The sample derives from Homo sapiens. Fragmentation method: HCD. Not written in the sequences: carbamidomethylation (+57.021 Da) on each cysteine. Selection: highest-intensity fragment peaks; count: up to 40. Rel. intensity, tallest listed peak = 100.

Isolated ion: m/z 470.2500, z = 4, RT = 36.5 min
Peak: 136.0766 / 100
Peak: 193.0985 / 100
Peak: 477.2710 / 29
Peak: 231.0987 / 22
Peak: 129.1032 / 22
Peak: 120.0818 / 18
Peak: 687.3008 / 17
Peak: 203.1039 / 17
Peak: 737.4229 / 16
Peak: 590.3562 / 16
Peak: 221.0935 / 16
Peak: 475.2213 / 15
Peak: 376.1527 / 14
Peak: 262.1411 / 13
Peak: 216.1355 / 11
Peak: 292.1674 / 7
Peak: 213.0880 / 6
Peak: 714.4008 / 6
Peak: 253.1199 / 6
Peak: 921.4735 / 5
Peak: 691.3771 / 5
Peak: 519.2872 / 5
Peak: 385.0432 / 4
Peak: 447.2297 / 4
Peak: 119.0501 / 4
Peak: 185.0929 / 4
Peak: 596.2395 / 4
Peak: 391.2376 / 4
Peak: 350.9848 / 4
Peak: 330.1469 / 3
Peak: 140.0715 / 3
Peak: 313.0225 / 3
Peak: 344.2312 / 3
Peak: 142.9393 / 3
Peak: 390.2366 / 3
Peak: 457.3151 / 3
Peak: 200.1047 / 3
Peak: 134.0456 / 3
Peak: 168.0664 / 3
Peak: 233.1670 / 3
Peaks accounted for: immonium F (120.0818) | y1+ (134.0456) | immonium Y (136.0766) | a2+ (193.0985) | int AQ (200.1047) | int TE-CO (203.1039) | int TE-H2O (213.0880) | int SK (216.1355) | b2+ (221.0935) | int TE (231.0987) | y2+ (262.1411) | int YK (292.1674) | int SKK (344.2312) | y3+ (390.2366) | int YKV (391.2376) | int ISKK (457.3151) | y4+ (477.2710) | y9++ (519.2872) | y5+ (590.3562) | b5-H2O+ (596.2395) | y12++ (714.4008) | y6+ (737.4229)
Leading candidate: GYTEYKVTAQFISKKD [very strong]
PTMs: none
Theoretical neutral mass: 1876.9571 Da
Mass error: +7.3 ppm
Cleavages seen: 9 of 15
Protein match: Sorting nexin-15 (SNX15, Q9NRS6)
Neutral mass: 1876.971 Da